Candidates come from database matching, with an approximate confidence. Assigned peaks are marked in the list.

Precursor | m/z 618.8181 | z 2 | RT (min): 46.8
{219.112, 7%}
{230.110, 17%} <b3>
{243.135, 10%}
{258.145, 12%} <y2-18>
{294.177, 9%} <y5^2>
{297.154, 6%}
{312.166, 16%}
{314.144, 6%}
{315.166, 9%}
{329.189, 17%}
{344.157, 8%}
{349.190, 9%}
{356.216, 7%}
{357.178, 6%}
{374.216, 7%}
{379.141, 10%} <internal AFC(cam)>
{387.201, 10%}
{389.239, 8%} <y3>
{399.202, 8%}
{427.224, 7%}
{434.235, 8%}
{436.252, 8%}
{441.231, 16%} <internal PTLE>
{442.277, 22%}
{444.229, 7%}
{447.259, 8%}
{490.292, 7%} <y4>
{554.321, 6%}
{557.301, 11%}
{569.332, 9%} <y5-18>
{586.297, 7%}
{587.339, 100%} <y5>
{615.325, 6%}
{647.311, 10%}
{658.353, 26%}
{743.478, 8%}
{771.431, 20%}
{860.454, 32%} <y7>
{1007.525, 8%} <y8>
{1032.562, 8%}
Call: TGAFC(cam)IPTLEK
Chance of being right: 0.99
Modified residues: carbamidomethylation on C5
Formula: C55H89N13O17S
Calculated mass: 1235.6220 Da
Matched intensity: 44%
Bond coverage: 5 of 10

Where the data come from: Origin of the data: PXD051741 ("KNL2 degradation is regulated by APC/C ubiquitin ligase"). Sample: Arabidopsis thaliana. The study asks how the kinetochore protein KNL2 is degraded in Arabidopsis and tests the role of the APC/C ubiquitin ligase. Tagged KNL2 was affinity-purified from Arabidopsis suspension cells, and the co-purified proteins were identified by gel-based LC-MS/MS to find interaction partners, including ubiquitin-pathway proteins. Sample details: extract: IgG bead affinity purification, in-gel tryptic digest. Cleaved with trypsin. Acquired on maXis.